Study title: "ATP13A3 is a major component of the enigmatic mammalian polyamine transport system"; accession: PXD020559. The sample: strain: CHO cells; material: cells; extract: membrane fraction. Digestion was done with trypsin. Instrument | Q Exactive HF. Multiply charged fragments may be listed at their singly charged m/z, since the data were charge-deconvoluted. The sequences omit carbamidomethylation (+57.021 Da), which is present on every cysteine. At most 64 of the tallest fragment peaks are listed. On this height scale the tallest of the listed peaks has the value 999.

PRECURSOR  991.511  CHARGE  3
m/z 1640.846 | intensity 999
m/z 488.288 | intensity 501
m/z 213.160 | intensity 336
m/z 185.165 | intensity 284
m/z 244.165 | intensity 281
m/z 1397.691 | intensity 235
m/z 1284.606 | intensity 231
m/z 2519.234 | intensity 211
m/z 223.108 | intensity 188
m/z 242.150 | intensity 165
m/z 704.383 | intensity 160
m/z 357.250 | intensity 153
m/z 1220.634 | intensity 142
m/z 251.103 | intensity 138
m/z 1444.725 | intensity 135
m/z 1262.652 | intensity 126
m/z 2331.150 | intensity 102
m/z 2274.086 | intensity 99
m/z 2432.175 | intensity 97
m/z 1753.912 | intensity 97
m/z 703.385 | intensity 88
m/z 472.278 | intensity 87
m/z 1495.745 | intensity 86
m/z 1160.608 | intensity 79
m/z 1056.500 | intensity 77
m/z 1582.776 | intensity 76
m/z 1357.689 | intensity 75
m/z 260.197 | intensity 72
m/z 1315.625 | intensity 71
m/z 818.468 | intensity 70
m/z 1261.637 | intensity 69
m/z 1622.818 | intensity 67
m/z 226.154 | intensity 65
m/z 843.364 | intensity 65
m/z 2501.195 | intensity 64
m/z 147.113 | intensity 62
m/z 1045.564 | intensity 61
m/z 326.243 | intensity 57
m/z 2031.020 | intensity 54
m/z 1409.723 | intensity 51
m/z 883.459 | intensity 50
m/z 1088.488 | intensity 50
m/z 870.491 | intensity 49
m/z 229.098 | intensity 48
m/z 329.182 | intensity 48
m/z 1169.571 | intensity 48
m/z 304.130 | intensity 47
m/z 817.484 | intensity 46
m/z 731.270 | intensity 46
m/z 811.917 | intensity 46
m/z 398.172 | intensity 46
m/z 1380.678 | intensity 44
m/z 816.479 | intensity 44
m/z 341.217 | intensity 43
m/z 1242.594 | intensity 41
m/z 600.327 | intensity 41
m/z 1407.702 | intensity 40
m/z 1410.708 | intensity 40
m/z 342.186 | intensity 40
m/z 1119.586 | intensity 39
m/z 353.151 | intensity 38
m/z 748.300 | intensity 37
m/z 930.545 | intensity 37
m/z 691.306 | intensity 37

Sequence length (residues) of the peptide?
The peptide has 27 residues.

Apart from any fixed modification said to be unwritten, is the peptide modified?
No, none.

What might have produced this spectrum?
LVIQSTGGGENYLPVSHTCFNLLDLPK
Reliability: firm

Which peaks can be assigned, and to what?
147.113 (y1), 185.165 (a2), 213.160 (b2), 226.154 (y2-18), 242.150 (internal-IQ), 244.165 (y2), 326.243 (b3), 329.182 (internal-IQS), 341.217 (internal-VIQ), 357.250 (y3), 472.278 (y4), 488.288 (internal-FNLL), 811.917 (y14-18^2), 1119.586 (y9), 1220.634 (y10), 1315.625 (y24-17^2), 1357.689 (y11), 1380.678 (y25^2), 1444.725 (y12), 1622.818 (y14-18), 1640.846 (y14), 1753.912 (y15), 2031.020 (y17), 2331.150 (y21), 2432.175 (y22), 2501.195 (y23-18), 2519.234 (y23)